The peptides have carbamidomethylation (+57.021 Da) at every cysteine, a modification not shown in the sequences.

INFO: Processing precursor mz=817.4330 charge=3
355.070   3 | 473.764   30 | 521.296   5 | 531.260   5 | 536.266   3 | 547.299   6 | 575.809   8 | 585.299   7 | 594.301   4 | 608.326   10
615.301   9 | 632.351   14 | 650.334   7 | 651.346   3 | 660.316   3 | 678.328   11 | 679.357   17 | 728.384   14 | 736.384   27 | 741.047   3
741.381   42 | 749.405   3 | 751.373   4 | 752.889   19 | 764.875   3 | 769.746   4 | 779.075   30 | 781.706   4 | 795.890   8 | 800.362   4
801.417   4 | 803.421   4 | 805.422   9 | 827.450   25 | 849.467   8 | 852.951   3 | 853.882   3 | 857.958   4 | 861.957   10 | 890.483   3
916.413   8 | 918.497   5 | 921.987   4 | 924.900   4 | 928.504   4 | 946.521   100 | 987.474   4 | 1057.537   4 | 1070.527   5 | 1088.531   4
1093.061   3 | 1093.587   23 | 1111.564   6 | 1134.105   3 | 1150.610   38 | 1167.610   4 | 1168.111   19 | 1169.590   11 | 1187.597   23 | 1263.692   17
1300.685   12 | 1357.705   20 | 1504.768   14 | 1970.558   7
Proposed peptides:
1. LADSEVLVCTVIGFPLGASTTATK (prob. 0.99)
Chemical formula: C108H180N26O36S | Calculated monoisotopic mass: 2449.2774 Da | Precursor mass error: -0.1 ppm | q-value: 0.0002 | Measured neutral mass: 2449.277 Da
Matched peaks:
355.070   3 = ? | 473.764   30 = y10(2+) | 521.296   5 = y5 | 531.260   5 = ? | 536.266   3 = ? | 547.299   6 = y11(2+) | 575.809   8 = y12(2+) | 585.299   7 = ? | 594.301   4 = ? | 608.326   10 = y6
615.301   9 = b6 | 632.351   14 = y13(2+) | 650.334   7 = ? | 651.346   3 = ? | 660.316   3 = ? | 678.328   11 = ? | 679.357   17 = y7 | 728.384   14 = b7 | 736.384   27 = y8 | 741.047   3 = ?
741.381   42 = ? | 749.405   3 = ? | 751.373   4 = ? | 752.889   19 = ? | 764.875   3 = ? | 769.746   4 = ? | 779.075   30 = ? | 781.706   4 = ? | 795.890   8 = ? | 800.362   4 = ?
801.417   4 = ? | 803.421   4 = y16-18(2+) | 805.422   9 = ? | 827.450   25 = b8 | 849.467   8 = y9 | 852.951   3 = y17-18(2+) | 853.882   3 = ? | 857.958   4 = ? | 861.957   10 = y17(2+) | 890.483   3 = ?
916.413   8 = ? | 918.497   5 = y18(2+) | 921.987   4 = ? | 924.900   4 = ? | 928.504   4 = y10-18 | 946.521   100 = y10 | 987.474   4 = b9 | 1057.537   4 = ? | 1070.527   5 = b10-18 | 1088.531   4 = b10
1093.061   3 = ? | 1093.587   23 = y11 | 1111.564   6 = ? | 1134.105   3 = ? | 1150.610   38 = y12 | 1167.610   4 = ? | 1168.111   19 = ? | 1169.590   11 = b11-18 | 1187.597   23 = b11 | 1263.692   17 = y13
1300.685   12 = b12 | 1357.705   20 = b13 | 1504.768   14 = b14 | 1970.558   7 = ?

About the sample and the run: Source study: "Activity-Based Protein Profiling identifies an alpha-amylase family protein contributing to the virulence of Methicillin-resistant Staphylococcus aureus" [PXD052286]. Sample species: Staphylococcus aureus. Protease for the digest: trypsin. Instrument = LTQ Orbitrap; fragmentation = CID.